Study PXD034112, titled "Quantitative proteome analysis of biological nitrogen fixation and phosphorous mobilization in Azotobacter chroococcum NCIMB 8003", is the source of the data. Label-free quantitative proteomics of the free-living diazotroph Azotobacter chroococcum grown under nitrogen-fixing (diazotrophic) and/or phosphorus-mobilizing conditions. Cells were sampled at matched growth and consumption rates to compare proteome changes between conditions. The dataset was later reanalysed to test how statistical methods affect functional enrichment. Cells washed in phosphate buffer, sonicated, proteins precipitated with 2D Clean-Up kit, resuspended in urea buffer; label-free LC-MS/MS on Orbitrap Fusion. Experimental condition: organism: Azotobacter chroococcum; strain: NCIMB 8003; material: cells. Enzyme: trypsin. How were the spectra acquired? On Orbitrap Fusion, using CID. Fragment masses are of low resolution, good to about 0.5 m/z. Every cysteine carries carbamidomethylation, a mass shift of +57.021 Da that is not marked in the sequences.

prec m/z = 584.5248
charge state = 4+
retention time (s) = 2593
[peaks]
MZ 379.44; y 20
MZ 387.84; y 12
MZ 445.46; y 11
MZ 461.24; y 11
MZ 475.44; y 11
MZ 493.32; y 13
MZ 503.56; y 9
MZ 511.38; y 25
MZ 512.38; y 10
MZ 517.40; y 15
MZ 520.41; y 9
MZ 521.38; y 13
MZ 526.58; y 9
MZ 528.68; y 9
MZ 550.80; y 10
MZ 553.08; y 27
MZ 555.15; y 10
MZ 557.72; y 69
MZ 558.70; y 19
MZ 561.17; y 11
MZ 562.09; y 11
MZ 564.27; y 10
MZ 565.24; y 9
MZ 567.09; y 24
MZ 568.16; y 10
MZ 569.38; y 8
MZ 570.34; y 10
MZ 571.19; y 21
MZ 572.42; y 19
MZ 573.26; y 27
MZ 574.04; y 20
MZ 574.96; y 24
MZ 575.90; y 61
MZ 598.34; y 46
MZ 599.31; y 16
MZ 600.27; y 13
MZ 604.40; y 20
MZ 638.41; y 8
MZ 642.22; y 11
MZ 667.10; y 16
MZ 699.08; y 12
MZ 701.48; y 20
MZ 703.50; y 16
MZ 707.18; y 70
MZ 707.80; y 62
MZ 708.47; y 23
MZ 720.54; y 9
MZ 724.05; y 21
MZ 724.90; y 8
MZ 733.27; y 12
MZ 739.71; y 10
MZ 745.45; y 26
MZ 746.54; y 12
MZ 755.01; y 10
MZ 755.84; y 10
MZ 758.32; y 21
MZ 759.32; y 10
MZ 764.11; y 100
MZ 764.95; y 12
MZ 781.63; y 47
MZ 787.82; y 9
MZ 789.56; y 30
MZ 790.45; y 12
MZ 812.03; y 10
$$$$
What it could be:
  TDTRNGEDNGKLLYCSFCGK	99%
PTMs: only the fixed ones; Calculated mass: 2334.0369 Da; Error: +14.2 ppm; Matched intensity: 30%; Precursor neutral mass: 2334.070 Da
Assignments:
- y(4), 511.38
- y(5) +S, 598.34
- y(6) +C, 758.32
- y(10)++, 638.41
- y(11)++ +G, 667.10
- y(12)++ +N, 724.05
- y(13)++ +D, 781.63
- y(18)+++, 707.18
- b(13)++, 707.80
- b(14)++ +Y, 789.56
- y(4) iso1, 512.38
- y(5) iso1, 599.31
- y(6) iso1, 759.32